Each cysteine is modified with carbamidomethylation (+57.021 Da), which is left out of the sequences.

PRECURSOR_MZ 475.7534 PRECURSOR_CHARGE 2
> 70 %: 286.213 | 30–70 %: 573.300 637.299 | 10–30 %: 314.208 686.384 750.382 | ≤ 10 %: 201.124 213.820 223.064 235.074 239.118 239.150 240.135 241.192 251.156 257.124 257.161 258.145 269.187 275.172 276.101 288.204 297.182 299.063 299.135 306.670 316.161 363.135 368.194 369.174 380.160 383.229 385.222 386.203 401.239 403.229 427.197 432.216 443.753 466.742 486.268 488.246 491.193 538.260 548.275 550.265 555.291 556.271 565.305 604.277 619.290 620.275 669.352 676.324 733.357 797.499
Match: K[Lactyl]LSM[Oxidation]QQK
Chance of being right: 0.75
Other candidates: none close
Observed mass: 949.492 Da
Explained peaks:
internal-LS 201.12
internal-SM[Oxidation] 235.07
internal-QQ 257.12
y2-H2O 257.16
y2-NH3 258.15
y2 275.17
internal-M[Oxidation]Q 276.10
a2 286.21
b2-NH3 297.18
b2 314.21
internal-SM[Oxidation]Q 363.14
b3-H2O 383.23
y3-H2O 385.22
y3-NH3 386.20
b3 401.24
y3 403.23
precursor-CH4SO++ 443.75
y4-CH4SO 486.27
internal-SM[Oxidation]QQ 491.19
b4 548.28
y4 550.27
y5-CH4SO 573.30
y5-H2O 619.29
y5-NH3 620.28
y5 637.30
y6-CH4SO 686.38
y6-NH3 733.36
y6 750.38

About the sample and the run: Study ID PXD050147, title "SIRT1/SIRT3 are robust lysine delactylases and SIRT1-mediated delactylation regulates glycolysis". Sample species: Homo sapiens. Sample conditions: strain: HepG2; material: cells; health: hepatoblastoma; genotype: SIRT1 knockout; extract: lysine lactylation peptide enrichment (pan anti-Kla). The proteins underwent trypsin digestion. Mass spectrometer Q Exactive HF, fragmentation HCD.